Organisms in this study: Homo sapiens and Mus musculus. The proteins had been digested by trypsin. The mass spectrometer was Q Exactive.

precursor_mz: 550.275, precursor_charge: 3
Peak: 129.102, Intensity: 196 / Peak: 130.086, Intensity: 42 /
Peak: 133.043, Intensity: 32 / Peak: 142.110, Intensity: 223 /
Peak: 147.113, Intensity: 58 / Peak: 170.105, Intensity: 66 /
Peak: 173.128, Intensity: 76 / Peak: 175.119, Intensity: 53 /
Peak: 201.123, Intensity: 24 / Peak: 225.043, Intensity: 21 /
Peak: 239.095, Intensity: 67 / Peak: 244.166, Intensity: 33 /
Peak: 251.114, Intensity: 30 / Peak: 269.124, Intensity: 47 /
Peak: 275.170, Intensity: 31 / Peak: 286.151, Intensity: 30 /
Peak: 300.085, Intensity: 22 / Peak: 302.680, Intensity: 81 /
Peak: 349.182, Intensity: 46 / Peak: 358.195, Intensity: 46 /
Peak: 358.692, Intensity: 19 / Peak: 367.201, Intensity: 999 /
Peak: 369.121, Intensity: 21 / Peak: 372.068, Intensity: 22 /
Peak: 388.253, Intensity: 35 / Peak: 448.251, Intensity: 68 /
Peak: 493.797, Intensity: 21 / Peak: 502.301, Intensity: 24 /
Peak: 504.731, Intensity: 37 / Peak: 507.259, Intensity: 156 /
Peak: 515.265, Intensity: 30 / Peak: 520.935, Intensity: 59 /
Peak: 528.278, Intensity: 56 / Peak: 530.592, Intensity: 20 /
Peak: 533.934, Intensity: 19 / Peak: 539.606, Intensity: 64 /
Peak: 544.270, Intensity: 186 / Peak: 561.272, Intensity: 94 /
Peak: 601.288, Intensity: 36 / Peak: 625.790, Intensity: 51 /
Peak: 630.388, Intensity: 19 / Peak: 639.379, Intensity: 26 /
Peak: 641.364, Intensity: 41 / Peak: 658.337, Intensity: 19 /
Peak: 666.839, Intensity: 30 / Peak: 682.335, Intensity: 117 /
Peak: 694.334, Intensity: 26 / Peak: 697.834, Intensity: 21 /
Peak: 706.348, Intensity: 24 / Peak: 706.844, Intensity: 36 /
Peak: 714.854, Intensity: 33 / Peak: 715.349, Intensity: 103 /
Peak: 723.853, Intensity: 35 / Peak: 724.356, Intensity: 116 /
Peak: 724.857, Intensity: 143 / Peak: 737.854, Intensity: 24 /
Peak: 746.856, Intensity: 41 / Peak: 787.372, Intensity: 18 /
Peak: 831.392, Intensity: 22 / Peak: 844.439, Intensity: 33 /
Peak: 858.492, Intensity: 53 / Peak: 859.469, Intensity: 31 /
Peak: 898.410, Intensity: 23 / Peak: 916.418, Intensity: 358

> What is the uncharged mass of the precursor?
Subtract 1.00728 from the m/z and multiply the result by 3: 1647.803 Da.

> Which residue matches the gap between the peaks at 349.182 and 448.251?
Gap of 99.069 observed, consistent with residue mass 99.068 for valine (V).

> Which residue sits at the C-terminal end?
R, arginine.

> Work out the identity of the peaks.
- 175.119: y1
- 349.182: y3
- 448.251: y4
- 302.680: y5++
- 367.201: y6++
- 504.731: y8++
- 561.272: y9++
- 625.790: y10++
- 682.335: y11++
- 507.259: y12+++
- 286.151: b2
- 528.278: b4
- 641.364: b5
- 916.418: b7
- 601.288: b9++
- 694.334: b11++
- 737.854: b12++
- 358.195: y6-H2O++
- 831.392: y7-NH3
- 269.124: b2-NH3
- 898.410: b7-H2O
- 544.270: parent-H2O+++
- 133.043: imm C(cam)

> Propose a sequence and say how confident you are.
  ERLELC[+57.0215]DERVSSR, probability 0.99